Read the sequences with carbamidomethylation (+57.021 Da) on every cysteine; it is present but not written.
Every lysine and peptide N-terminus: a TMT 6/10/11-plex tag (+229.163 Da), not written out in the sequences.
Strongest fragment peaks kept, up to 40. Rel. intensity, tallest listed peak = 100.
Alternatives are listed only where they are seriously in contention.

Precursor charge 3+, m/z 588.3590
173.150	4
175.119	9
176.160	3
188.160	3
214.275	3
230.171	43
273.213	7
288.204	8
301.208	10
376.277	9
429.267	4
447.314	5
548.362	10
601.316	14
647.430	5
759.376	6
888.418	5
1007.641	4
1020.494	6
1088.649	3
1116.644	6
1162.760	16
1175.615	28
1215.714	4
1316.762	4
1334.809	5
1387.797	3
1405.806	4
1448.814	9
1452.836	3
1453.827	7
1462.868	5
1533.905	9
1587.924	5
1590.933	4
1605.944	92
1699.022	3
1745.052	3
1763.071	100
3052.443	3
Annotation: intact tag = 230.171; a1 = 273.213; b1 = 301.208; y1 = 376.277; b2 = 429.267; y2 = 447.314; y3 = 548.362; b4 = 601.316; y4 = 647.430; a7 = 1088.649; b7 = 1116.644; y7 = 1162.760; b8 = 1215.714; b9 = 1316.762; y9 = 1334.809; b10 = 1387.797; y10 = 1462.868; precursor = 1763.071
Shortlist:
1. AQGDASKVTAK, 0.99
Mods: only the fixed ones
Theoretical neutral mass: 1762.0557 Da
Mass error: -0.3 ppm
Intensity explained: 53%
Bonds covered: 7 of 10
Taxon: Homo sapiens
Precursor neutral mass: 1762.055 Da
Order taken from the database: G3-D4, A5-K7

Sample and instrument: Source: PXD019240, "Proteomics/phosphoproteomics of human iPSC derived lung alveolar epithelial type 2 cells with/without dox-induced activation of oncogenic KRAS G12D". The sample is from Homo sapiens. Experimental condition: strain: iPSC line with NKX2-1 GFP and SFTPC tdTomato reporters; material: iPSC-derived alveolar epithelial type 2 cells; genotype: doxycycline-inducible KRAS G12D in AAVS1; extract: whole proteome; tmt mix: doxycycline vs vehicle. Digestion: trypsin. Run on Q Exactive HF-X. Where isotope peaks gave a fragment's charge, it was converted to its singly charged m/z.